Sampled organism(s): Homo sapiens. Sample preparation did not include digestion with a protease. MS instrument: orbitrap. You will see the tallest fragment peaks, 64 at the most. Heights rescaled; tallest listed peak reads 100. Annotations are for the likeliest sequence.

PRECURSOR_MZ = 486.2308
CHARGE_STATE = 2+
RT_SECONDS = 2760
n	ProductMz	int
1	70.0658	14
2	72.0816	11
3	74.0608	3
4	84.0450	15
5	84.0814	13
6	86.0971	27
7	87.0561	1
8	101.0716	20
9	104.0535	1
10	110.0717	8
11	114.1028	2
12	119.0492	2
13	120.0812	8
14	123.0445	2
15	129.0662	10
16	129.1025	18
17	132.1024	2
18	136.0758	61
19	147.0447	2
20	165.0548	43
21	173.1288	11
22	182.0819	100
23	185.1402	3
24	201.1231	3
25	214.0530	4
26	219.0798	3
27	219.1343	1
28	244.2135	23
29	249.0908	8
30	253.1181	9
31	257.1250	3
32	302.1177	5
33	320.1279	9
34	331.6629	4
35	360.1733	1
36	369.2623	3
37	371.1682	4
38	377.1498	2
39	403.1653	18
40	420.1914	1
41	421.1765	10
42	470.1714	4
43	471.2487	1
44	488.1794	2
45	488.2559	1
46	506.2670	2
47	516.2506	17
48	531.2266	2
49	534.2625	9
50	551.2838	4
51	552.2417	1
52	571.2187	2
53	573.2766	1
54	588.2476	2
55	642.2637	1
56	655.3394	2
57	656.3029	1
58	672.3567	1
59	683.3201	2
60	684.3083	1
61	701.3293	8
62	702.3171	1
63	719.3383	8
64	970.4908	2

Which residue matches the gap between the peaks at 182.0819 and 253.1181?
The gap equals 71.0362 and corresponds to alanine (A), which has a residue mass of 71.0371.

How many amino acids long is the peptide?
9 residues in total.

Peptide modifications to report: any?
Yes, specifically oxidation on M2.

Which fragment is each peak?
74.0608: a1; 84.0450: immonium Q-NH3; 86.0971: immonium L/I; 101.0716: immonium Q; 104.0535: immonium M; 129.0662: GA internal; 136.0758: immonium Y; 182.0819: y1; 219.0798: M(+15.99)A internal; 249.0908: b2; 253.1181: y2; 257.1250: QGA internal; 302.1177: b3-H2O; 320.1279: b3; 403.1653: b4-H2O; 420.1914: y4-H2O; 421.1765: b4; 506.2670: a5; 516.2506: b5-H2O; 534.2625: b5; 551.2838: y5; 655.3394: b7-CH4SO; 701.3293: b7-H2O; 702.3171: b7-NH3; 719.3383: b7

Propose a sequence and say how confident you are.
#1 TM(+15.99)ATIQGAY | very high, 99%

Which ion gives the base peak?
The annotation at m/z 182.0819 is y1, which stands for the last residue (Y), charge 1+.